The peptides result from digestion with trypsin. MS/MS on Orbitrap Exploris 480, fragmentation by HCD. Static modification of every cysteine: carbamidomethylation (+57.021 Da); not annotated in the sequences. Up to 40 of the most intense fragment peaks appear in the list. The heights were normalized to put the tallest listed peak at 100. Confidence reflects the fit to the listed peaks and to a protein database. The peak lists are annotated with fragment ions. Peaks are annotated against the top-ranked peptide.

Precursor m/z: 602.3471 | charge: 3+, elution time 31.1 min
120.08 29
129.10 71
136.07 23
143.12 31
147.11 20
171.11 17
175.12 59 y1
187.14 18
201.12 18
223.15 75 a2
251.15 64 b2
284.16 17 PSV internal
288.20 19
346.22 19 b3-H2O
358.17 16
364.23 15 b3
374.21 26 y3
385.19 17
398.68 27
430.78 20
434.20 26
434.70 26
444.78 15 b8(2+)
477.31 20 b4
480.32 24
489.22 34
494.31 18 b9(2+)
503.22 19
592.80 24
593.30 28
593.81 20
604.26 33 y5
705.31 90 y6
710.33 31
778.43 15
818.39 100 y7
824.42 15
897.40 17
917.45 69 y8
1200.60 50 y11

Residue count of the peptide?
Number of residues: 16.

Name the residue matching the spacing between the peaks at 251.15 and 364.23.
Gap: 113.08 | Match: leucine or isoleucine (L/I) | Residue mass: 113.08

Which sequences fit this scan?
{"HILLKPSVVLTDDQAR": "99%"}